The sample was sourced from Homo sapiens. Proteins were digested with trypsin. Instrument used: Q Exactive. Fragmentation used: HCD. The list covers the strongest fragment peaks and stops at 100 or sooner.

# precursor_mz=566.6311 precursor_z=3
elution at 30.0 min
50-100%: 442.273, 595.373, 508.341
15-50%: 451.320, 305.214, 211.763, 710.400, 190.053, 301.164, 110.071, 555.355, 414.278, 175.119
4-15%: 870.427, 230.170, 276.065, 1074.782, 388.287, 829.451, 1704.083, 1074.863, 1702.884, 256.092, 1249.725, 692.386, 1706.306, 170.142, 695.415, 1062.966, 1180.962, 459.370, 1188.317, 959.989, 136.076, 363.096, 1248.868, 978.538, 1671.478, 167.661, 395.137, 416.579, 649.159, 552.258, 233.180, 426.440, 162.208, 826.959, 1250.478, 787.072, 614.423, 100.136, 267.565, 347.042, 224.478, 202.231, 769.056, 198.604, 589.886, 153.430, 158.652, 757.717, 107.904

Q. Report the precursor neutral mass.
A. Applying (m/z − 1.00728) × 3 yields 1696.871 Da.

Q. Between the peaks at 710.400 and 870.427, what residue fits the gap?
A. The spacing of 160.027 matches cysteine (C) with carbamidomethylation, whose residue mass is 160.031.

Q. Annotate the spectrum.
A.
m/z 110.071: imm(H)
m/z 276.065: internal DC(cam)
m/z 305.214: intact tag
m/z 363.096: internal C(cam)DS
m/z 414.278: a1
m/z 442.273: b1
m/z 451.320: y1
m/z 508.341: y2
m/z 552.258: b7 2+
m/z 555.355: b2
m/z 595.373: y3
m/z 692.386: y4-H2O
m/z 695.415: b4-H2O
m/z 710.400: y4
m/z 870.427: y5

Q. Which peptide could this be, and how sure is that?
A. (tmtpro)-HIGTDC(cam)DSGK(tmtpro)
Reliability: firm
Next best: none close

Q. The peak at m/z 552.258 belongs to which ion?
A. It is b7 2+ at m/z 552.258: the first 7 residues (HIGTDCD), charge 2+.

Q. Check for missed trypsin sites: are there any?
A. No, none.

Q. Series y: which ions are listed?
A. y1, y2, y3, y4 and y5.

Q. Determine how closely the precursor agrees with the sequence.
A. With a calculated m/z of 566.6306, the error comes to +0.9 ppm.